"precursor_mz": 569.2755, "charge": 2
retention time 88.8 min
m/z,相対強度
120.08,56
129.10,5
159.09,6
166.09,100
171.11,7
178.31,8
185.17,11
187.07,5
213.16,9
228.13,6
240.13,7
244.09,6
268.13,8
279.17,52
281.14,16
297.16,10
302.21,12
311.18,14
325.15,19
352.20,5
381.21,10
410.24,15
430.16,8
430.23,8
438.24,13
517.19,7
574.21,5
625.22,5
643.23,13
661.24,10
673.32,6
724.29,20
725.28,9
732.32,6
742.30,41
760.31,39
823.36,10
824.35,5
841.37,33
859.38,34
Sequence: ADDQSGSVVIF, 0.99
Elemental formula: C49H76N12O19; Precursor error: +1.3 ppm; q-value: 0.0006; Order taken from the database: A1-D2, D3-Q4
Peak identities:
166.09 y1 +F
279.17 y2 +I
187.07 b2 +AD
430.16 b4 +DQ
517.19 b5 +S
574.21 b6 +G
661.24 b7 +S
760.31 b8 +V
859.38 b9 +V
643.23 b7-H2O
742.30 b8-H2O
841.37 b9-H2O
732.32 a8
185.17 VI-CO internal
213.16 VI internal
244.09 DQ internal
120.08 imm(F)

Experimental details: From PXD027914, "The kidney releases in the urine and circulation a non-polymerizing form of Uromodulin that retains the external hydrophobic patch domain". Organism: Homo sapiens. Peptides were produced with chymotrypsin as the protease. Fragmentation: HCD.